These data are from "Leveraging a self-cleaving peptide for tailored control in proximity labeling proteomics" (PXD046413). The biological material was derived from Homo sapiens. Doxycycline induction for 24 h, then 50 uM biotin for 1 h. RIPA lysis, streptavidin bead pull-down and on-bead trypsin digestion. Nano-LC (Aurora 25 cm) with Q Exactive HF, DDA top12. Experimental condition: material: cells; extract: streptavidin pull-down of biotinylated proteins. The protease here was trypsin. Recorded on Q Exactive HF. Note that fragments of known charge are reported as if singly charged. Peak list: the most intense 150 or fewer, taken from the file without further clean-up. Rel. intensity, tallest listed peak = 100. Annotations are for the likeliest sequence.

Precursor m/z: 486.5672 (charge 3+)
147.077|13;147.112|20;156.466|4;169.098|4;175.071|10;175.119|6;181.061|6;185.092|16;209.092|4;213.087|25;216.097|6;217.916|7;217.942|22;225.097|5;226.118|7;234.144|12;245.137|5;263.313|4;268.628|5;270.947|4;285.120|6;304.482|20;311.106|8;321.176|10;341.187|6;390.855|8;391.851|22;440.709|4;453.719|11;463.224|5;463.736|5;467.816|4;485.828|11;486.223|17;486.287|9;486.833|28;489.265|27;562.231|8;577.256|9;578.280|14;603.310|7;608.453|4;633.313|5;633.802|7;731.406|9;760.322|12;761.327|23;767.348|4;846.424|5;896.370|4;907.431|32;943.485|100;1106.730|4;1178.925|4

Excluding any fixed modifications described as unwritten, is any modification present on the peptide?
No modifications to list.

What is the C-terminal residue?
That is lysine (K).

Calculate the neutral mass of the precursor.
Multiplying (m/z − 1.00728) by 3 gives a neutral mass of 1456.680 Da.

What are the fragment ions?
ion	m/z
y1+ +K	147.112
y2+ +S	234.144
y3+ +S	321.176
y5+ +PA	489.265
y5++	245.137
y6+ +N	603.310
y7+ +K	731.406
y8+ +D	846.424
y9+ +P	943.485
y11++ +PD	578.280
b2+ +SS	175.071
y9-NH3++	463.736
y12-H2O++	633.313
y12-NH3++	633.802
b3-H2O+	285.120
a2+	147.077
int. PA	169.098
int. PD-CO	185.092
int. PD	213.087
int. SQ	216.097
int. QP	226.118

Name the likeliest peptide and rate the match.
SSQPDPDKNPASSK (confidence 0.99)

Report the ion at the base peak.
You are looking at y9+ at m/z 943.485, which corresponds to the last 9 residues (PDKNPASSK), charge 1+.

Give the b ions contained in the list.
b2.

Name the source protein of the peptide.
Proliferation marker protein Ki-67 (MKI67, P46013), residues 1617 to 1630.